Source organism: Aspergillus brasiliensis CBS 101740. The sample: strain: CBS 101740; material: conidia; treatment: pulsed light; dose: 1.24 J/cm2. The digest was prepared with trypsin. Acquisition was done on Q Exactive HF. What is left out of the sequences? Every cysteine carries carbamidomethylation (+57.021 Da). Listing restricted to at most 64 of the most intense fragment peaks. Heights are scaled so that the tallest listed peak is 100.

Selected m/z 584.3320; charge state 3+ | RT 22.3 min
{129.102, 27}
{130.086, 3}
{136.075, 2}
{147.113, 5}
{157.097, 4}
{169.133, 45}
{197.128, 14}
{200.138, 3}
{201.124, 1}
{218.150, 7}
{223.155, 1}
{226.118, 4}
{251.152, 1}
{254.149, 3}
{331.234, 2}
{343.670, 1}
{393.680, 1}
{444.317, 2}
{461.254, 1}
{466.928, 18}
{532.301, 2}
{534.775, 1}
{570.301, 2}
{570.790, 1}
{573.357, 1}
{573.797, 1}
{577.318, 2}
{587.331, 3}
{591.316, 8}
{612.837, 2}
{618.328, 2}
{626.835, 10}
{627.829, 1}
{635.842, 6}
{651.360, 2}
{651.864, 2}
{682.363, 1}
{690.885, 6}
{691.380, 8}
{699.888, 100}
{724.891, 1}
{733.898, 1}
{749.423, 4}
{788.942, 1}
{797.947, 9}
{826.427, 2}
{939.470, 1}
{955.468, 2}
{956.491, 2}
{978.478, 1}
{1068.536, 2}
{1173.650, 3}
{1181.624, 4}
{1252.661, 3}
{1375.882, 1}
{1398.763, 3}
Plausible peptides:
1. GVPVPQSNKRDELLAK - 99%
Chemical formula: C76H131N23O24; Theoretical neutral mass: 1749.9737 Da; Matched intensity: 76%; Bond coverage: 11 of 15; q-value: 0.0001; Source protein: Stress response protein ish1 (ASPBRDRAFT_125142, A0A1L9UJN0); Residues: 318-333; Order taken from the database: G1-V2, S7-R10
Matched peaks:
{129.102, 27} = a2+
{130.086, 3} = y1-NH3+
{136.075, 2} = ?
{147.113, 5} = y1+
{157.097, 4} = b2+
{169.133, 45} = VP-CO internal
{197.128, 14} = VP internal
{200.138, 3} = y2-H2O+
{201.124, 1} = y2-NH3+
{218.150, 7} = y2+
{223.155, 1} = ?
{226.118, 4} = PQ internal
{251.152, 1} = ?
{254.149, 3} = b3+
{331.234, 2} = y3+
{343.670, 1} = ?
{393.680, 1} = ?
{444.317, 2} = y4+
{461.254, 1} = ?
{466.928, 18} = ?
{532.301, 2} = b10++
{534.775, 1} = ?
{570.301, 2} = ?
{570.790, 1} = ?
{573.357, 1} = y5+
{573.797, 1} = ?
{577.318, 2} = ?
{587.331, 3} = y10++
{591.316, 8} = ?
{612.837, 2} = ?
{618.328, 2} = ?
{626.835, 10} = ?
{627.829, 1} = ?
{635.842, 6} = ?
{651.360, 2} = y11++
{651.864, 2} = y11++ isotope
{682.363, 1} = ?
{690.885, 6} = y12-H2O++
{691.380, 8} = y12-NH3++
{699.888, 100} = y12++
{724.891, 1} = ?
{733.898, 1} = ?
{749.423, 4} = y13++
{788.942, 1} = y14-H2O++
{797.947, 9} = y14++
{826.427, 2} = ?
{939.470, 1} = ?
{955.468, 2} = ?
{956.491, 2} = ?
{978.478, 1} = ?
{1068.536, 2} = ?
{1173.650, 3} = y10+
{1181.624, 4} = ?
{1252.661, 3} = ?
{1375.882, 1} = ?
{1398.763, 3} = y12+